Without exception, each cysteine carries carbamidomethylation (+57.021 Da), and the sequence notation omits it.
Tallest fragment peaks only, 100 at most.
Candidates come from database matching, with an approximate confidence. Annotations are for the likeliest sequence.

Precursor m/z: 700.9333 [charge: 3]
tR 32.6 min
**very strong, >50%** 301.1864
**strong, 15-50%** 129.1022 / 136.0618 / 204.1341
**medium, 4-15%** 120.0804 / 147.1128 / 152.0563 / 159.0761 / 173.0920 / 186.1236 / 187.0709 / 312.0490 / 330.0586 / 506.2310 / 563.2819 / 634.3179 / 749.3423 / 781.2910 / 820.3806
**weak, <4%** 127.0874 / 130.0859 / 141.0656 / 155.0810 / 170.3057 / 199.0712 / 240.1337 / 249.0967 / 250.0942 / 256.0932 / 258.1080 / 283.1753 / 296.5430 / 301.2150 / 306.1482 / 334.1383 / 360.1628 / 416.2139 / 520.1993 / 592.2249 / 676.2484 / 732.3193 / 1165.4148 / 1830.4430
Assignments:
mz,ion
147.1128,y(1) +K
204.1341,y(2) +G
301.1864,y(3) +P
416.2139,y(4) +D
563.2819,y(5) +F
634.3179,y(6) +A
749.3423,y(7) +D
820.3806,y(8) +A
129.1022,y(1)-H2O
130.0859,y(1)-NH3
186.1236,y(2)-H2O
283.1753,y(3)-H2O
732.3193,y(7)-NH3
240.1337,b(2)-H2O
506.2310,b(4)-H2O
781.2910,b(6)-H2O
592.2249,b(10)-H3PO4^2+
127.0874,internal PG-CO
155.0810,internal PG
159.0761,internal EG-CO
187.0709,internal EG
258.1080,internal GEA
334.1383,internal DAF
120.0804,immonium F
Sequences that fit:
1. EKEHCDS[+79.9663]EGEADAFDPGK (very likely)
Modifications: phosphorylation on S7 | Elemental formula: C82H122N23O38PS | Theoretical neutral mass: 2099.7779 Da | Error: +0.1 ppm | Backbone bonds with an ion: 8 of 17 | Source protein: Bromodomain-containing protein 9 (Brd9, Q3UQU0) | Position in protein: 97-114 | Species: Mus musculus | Neutral mass: 2099.778 Da | Residues the ladder does not order: E1-E10

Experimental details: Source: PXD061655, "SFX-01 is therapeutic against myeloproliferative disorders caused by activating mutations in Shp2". Taxon: Mus musculus. Experimental condition: material: CD11b+ myeloid bone marrow cells; genotype: Ptpn11 D61G heterozygous; time: 2 h; medium: serum-free medium; extract: TiO2-enriched phosphopeptides. The proteins underwent trypsin digestion. For these measurements the instrument was Q Exactive.